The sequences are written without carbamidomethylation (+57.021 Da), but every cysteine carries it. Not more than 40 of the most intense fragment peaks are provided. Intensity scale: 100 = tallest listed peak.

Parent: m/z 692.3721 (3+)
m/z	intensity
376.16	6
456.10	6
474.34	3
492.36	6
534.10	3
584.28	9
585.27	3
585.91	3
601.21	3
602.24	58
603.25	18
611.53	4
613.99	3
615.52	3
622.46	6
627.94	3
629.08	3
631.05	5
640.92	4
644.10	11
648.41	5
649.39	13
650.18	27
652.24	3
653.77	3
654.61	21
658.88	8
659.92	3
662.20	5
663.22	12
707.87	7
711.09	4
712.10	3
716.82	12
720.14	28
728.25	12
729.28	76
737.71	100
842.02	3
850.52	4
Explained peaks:
ion	m/z
y3	376.16
b5	584.28
y5	602.24
y5 13C	603.25
b10++	615.52
b12-H2O++	728.25
b12++	737.71
b14++	850.52
Best match: DAKRLIGRRYEDPETQK [90%]
PTMs: none | Mass error: +1.2 ppm | Bond coverage: 4 of 16 | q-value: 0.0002 | Protein: Ribosome-associated molecular chaperone sks2 (sks2, Q10284) | Location: 71-87 | Protein's organism: Schizosaccharomyces pombe | Residues whose order the peaks leave open: D1-L5, I6-Y10, E11-D12, P13-E14, T15-K17

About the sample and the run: Origin (species): Schizosaccharomyces pombe OY26. Conditions of this sample: strain: oy26; material: whole cell lysate; extract: in-gel digest with AspN. Proteolysis: Asp-N. For these measurements the instrument was LTQ Orbitrap Elite and fragmentation was done by CID. Low-resolution MS/MS; allow 0.5 m/z on fragment masses.